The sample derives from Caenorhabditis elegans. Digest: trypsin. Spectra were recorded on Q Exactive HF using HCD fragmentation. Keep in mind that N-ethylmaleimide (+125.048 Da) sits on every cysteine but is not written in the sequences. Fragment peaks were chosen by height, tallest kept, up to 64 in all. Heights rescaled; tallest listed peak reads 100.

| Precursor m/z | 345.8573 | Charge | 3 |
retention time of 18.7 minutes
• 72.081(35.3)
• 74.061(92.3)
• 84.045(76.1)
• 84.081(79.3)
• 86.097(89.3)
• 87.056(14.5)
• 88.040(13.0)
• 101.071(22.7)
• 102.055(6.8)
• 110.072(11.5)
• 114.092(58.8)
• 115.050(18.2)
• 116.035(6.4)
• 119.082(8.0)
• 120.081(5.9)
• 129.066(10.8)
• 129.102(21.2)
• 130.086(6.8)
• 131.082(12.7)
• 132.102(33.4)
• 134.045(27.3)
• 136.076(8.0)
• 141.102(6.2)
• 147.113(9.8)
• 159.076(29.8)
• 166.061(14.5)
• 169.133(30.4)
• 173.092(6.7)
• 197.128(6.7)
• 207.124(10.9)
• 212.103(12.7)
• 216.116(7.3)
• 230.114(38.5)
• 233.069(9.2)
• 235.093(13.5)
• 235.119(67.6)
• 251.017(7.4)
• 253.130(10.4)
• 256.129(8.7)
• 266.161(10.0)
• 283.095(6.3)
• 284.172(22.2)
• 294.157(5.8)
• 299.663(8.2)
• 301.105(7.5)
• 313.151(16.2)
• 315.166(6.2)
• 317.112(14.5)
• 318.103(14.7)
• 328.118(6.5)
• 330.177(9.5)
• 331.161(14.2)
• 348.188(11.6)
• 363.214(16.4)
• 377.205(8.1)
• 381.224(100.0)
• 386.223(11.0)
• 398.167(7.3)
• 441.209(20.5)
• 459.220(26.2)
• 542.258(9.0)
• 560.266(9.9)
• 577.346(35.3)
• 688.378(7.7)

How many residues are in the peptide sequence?
It contains 10 residues.

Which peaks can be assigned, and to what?
147.113 (y1 +K); 74.061 (y1^2); 284.172 (y2 +H); 381.224 (y3 +P); 577.346 (y5 +PV); 159.076 (b2 +TG); 230.114 (b3 +A); 331.161 (b4 +T); 459.220 (b5 +Q); 129.102 (y1-H2O); 130.086 (y1-NH3); 266.161 (y2-H2O); 363.214 (y3-H2O); 688.378 (y6-NH3); 212.103 (b3-H2O); 313.151 (b4-H2O); 441.209 (b5-H2O); 131.082 (a2); 72.081 (imm(V)); 84.045 (imm(Q-NH3)); 84.081 (imm(K-NH3)); 101.071 (imm(Q)); 110.072 (imm(H))

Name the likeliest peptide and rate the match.
- TGATQPVPHK [firm]

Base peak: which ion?
The peak at m/z 381.224 is assigned to y3, which represents the last 3 residues (PHK), charge 1+.

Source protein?
Small ribosomal subunit protein eS8 (rps-8, P48156), residues 14 to 23.

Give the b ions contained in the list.
b2, b3, b4 and b5.

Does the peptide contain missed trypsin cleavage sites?
Count: 0.